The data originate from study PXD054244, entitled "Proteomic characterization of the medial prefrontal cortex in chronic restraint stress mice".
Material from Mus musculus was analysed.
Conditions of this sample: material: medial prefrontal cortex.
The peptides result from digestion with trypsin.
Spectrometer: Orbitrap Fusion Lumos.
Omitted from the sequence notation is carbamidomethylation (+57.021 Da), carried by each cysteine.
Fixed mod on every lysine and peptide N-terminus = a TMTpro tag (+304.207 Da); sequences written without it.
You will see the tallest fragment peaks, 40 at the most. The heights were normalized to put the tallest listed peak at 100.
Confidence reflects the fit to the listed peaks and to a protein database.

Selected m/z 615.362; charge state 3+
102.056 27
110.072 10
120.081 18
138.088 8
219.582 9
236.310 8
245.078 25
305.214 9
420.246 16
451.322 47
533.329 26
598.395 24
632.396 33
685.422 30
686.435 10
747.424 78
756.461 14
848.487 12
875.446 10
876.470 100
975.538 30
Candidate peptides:
- DLVDEVLASFK (prob. 99%)
Molecular formula: C72[13C]14H140N14[15N]4O25
Share of listed intensity explained: 88%
Protein: Ubiquitin carboxyl-terminal hydrolase 53 (Usp53, P15975)
Residues: 477-487
Organism: Mus musculus
Peak assignments: Imm-E (102.056), Imm-F (120.081), DE internal (245.078), intact tag (305.214), b1 (420.246), y1 (451.322), b2 (533.329), y2 (598.395), b3 (632.396), y3 (685.422), b4 (747.424), y4 (756.461), b5 (876.470), b6 (975.538)